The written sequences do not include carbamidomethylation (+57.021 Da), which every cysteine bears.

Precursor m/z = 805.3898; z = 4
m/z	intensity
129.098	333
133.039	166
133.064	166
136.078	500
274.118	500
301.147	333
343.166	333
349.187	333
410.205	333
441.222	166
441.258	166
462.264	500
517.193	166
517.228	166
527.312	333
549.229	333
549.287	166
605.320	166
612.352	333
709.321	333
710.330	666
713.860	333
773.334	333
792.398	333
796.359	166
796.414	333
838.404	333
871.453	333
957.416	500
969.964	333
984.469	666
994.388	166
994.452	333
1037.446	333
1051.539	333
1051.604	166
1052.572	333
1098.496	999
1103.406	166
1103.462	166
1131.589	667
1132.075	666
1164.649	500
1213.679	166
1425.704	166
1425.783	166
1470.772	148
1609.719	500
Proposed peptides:
1. VSNMSFQYPGTSKPQIQNINFQCSLSSR, good, 90%
PTMs: only the fixed ones
Backbone bonds with an ion: 7 of 27
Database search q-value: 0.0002
Stretches of unproven order: V1-N3, M4-Y8, P9-I19, F21-Q22, C23-S24, S26-R28
Labelled peaks: [(136.078, "imm. Y"), (301.147, "b3"), (349.187, "y3"), (462.264, "y4"), (709.321, "y6"), (957.416, "b8"), (984.469, "y8"), (1037.446, "b9-NH3"), (1098.496, "y9"), (1131.589, "y20^2")]

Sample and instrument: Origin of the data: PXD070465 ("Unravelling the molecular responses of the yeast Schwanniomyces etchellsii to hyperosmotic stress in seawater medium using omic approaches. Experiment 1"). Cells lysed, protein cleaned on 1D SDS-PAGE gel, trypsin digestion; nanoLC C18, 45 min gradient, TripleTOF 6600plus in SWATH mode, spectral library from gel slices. Experimental condition: organism: Schwanniomyces etchellsii; strain: CECT 11406; material: yeast cells. Digestion: trypsin. Acquired on TripleTOF 6600+.